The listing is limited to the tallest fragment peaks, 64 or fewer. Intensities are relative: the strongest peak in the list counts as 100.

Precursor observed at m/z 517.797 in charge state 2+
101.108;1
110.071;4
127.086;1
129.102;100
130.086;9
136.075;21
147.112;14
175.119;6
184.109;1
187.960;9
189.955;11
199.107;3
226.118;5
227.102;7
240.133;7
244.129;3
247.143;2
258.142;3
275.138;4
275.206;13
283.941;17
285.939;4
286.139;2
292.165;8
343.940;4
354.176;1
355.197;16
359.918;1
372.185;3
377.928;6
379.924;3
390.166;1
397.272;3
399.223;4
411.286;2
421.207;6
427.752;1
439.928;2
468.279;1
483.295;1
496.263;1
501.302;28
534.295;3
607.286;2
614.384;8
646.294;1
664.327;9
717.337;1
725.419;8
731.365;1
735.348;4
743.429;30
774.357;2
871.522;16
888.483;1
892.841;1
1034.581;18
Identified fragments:
m/z 101.108: immonium K
m/z 129.102: y1-H2O+
m/z 130.086: y1-NH3+
m/z 136.075: immonium Y
m/z 147.112: y1+
m/z 275.138: b2-NH3+
m/z 275.206: y2+
m/z 292.165: b2+
m/z 355.197: int(PEK)
m/z 372.185: b6-NH3++
m/z 421.207: b3+
m/z 427.752: y7-NH3++
m/z 468.279: int(KELP)
m/z 483.295: y4-H2O+
m/z 501.302: y4+
m/z 534.295: b4+
m/z 614.384: y5+
m/z 725.419: y6-H2O+
m/z 743.429: y6+
m/z 871.522: y7+
m/z 888.483: b7+
m/z 1034.581: parent+
Peptide call: YKELPEKK
Reliability: very high, 99%
Modified residues: none | Molecular formula: C48H79N11O14 | Calculated monoisotopic mass: 1033.5808 Da | Bond coverage: 6 of 7 | Source protein: Nucleolar transcription factor 1 (UBTF, P17480) | Position in protein: 150-157 | Protein's organism: Homo sapiens

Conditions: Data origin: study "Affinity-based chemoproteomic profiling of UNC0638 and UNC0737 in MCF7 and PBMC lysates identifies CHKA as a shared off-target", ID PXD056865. Sampled organism(s): Homo sapiens. Sample details: strain: peripheral blood mononuclear cells; material: whole cell lysate; extract: affinity pull-down on immobilised UNC0965 (biotinylated UNC0638). Enzyme: trypsin. The experiment used Q Exactive as its mass spectrometer. Fragment m/z values are singly charged equivalents where a charge could be assigned, and as recorded otherwise.